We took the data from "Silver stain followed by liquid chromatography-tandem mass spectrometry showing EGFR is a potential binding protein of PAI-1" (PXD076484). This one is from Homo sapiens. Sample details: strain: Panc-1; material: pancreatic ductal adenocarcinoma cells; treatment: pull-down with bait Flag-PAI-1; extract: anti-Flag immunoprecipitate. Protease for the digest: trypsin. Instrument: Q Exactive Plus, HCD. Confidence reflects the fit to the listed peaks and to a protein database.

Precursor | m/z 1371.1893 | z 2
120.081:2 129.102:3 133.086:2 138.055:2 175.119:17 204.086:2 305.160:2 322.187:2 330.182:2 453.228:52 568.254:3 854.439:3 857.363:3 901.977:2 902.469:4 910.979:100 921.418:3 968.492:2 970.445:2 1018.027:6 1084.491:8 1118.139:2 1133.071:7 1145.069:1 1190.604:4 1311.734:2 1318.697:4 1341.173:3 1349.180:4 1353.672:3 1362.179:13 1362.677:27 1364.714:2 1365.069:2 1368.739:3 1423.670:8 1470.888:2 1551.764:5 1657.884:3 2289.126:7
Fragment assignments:
m/z 120.081: F immonium
m/z 175.119: y1
m/z 305.160: y2-17
m/z 322.187: y2
m/z 330.182: b3-18
m/z 453.228: y3
m/z 568.254: y4
m/z 854.439: y14(2+)
m/z 857.363: y7
m/z 901.977: y15-18(2+)
m/z 902.469: y15-17(2+)
m/z 910.979: y15(2+)
m/z 921.418: b8
m/z 968.492: y16(2+)
m/z 970.445: y8
m/z 1018.027: y17(2+)
m/z 1084.491: y9
m/z 1133.071: y19(2+)
m/z 1145.069: b20(2+)
m/z 1190.604: b10
m/z 1318.697: b11
m/z 1362.179: prec-18(2+)
m/z 1362.677: prec-17(2+)
m/z 1423.670: y12
m/z 1551.764: y13
m/z 1657.884: b14
m/z 2289.126: b20
Peptide: FSLETEVDLRKPLENLGMTDMFR [very high, 99%]
Theoretical neutral mass: 2740.3564 Da | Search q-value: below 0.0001 | From protein: Plasminogen activator inhibitor 1 (SERPINE1, P05121) | Species: Homo sapiens | Order not fixed by the main ion series: F1-E4, T5-E6, P12-E14, G17-T19